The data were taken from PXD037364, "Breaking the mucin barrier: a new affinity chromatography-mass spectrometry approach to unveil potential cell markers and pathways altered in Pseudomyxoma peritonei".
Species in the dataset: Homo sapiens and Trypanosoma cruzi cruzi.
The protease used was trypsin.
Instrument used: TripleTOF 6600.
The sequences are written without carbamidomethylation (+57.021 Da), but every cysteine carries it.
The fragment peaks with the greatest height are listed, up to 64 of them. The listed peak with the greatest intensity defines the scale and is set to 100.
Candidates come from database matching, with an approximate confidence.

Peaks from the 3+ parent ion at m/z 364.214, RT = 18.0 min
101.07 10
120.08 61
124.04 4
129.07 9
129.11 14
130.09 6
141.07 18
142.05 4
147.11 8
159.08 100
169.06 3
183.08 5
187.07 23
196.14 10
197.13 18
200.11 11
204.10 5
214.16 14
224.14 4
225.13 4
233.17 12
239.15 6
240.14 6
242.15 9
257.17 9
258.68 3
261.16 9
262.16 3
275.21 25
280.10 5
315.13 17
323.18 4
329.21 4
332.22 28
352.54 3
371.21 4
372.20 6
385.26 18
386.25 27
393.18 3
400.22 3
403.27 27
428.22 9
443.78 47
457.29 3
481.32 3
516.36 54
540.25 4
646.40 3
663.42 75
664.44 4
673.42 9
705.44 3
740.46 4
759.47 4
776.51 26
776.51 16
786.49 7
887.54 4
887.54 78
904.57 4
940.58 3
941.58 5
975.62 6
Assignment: DAQIFIQKK
Assignment confidence: uncertain
Not ruled out: DAQLFIQKK (uncertain)
Mass alone cannot separate the I and L versions.
Precursor neutral mass: 1089.620 Da
Matched peaks (best match): {"101.07": "imm Q", "120.08": "imm F", "130.09": "y1-NH3", "147.11": "y1", "159.08": "a2", "169.06": "b2-H2O", "187.07": "b2", "200.11": "int. AQ", "214.16": "int. QI-CO", "233.17": "int. IF-CO", "242.15": "int. QI", "258.68": "y4^2", "261.16": "int. IF", "275.21": "y2", "315.13": "b3", "332.22": "y5^2", "385.26": "y3-H2O", "386.25": "y3-NH3", "403.27": "y3", "428.22": "b4", "516.36": "y4", "646.40": "y5-NH3", "663.42": "y5", "759.47": "y6-NH3", "776.51": "y6", "887.54": "y7-NH3", "904.57": "y7", "975.62": "y8"}